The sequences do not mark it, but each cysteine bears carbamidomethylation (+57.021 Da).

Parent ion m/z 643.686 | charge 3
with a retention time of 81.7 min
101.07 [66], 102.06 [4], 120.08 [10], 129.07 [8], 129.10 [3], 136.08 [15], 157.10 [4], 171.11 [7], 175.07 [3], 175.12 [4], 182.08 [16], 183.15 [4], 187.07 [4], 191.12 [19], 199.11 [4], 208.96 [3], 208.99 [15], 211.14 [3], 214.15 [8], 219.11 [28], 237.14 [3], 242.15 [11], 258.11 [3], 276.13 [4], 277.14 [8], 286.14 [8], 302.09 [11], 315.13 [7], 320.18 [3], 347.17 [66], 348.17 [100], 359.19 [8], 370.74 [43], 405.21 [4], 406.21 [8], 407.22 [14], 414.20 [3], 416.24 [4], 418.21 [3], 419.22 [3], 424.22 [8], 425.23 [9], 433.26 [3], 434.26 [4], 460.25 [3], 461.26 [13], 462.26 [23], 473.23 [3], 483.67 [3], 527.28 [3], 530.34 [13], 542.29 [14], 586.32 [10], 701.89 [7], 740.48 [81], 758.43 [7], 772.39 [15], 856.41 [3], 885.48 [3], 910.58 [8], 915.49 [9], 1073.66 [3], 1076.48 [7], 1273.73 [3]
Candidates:
- VGEQIEAEYGIPIINKR (99%)
Molecular formula: C86H141N23O27 | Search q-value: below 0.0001 | From protein: UPF0210 protein BSQ49_00315 (BSQ49_00315, A0A3Q8CKZ9) | Position in protein: 58-74 | Order not shown by the fragments: A7-E8, P12-I13, I14-K16
What each peak is: 175.12 [y1] | 530.34 [y4] | 740.48 [y6] | 370.74 [y6(2+)] | 910.58 [y8] | 1073.66 [y9] | 1273.73 [y11] | 701.89 [y12(2+)] | 758.43 [y13(2+)] | 915.49 [y16(2+)] | 157.10 [b2] | 286.14 [b3] | 414.20 [b4] | 527.28 [b5] | 856.41 [b8] | 1076.48 [b10] | 129.10 [a2] | 315.13 [int GEQ] | 101.07 [Imm-Q] | 102.06 [Imm-E] | 136.08 [Imm-Y]

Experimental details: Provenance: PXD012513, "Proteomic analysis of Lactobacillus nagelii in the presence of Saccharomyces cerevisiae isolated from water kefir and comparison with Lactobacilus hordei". The sample: organism: Liquorilactobacillus hordei; strain: TMW 1.1822; material: whole culture cells; treatment: none (single culture); time: 10 hour; medium: water kefir medium. Protease: trypsin. Recorded with HCD fragmentation (instrument: Q Exactive HF).